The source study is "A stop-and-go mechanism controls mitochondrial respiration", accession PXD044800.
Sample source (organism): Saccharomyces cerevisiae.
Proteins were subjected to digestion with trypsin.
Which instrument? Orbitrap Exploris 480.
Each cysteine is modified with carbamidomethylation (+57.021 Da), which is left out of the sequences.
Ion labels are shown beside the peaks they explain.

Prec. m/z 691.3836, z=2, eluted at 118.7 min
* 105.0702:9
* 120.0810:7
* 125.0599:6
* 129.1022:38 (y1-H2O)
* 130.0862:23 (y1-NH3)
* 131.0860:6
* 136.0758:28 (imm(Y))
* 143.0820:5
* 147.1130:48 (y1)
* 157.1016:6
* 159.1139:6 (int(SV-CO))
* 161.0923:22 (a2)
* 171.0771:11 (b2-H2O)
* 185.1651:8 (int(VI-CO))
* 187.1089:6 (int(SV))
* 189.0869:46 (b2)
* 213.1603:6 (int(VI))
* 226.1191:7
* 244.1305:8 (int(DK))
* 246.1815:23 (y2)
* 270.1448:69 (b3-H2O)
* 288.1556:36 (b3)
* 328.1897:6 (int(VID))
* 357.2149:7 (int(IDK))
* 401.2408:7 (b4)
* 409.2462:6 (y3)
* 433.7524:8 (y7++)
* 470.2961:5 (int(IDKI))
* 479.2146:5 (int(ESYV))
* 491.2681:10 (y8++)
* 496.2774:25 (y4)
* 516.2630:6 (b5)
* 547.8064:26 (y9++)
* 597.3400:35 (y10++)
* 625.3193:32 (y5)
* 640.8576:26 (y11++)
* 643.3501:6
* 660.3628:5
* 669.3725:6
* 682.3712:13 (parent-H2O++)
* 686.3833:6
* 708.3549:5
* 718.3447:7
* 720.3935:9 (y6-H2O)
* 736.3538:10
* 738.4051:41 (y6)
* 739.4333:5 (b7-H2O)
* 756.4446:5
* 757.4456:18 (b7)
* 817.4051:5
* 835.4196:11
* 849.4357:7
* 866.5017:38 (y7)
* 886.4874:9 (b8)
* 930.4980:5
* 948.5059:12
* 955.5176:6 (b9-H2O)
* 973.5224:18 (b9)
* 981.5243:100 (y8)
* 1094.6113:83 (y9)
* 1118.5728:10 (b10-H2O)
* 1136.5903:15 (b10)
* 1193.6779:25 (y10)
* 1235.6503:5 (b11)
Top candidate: TSVIDKIESYVK 0.99
Mods: none
Molecular formula: C62H104N14O21
Explained intensity: 88%
Bond coverage: 11 of 11
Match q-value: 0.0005
Protein match: ATP synthase subunit d, mitochondrial (ATP7, P30902)
Protein positions: 66-77
Taxon: Saccharomyces cerevisiae
Specificity: one end was not made by the enzyme
Residues whose order the peaks leave open: none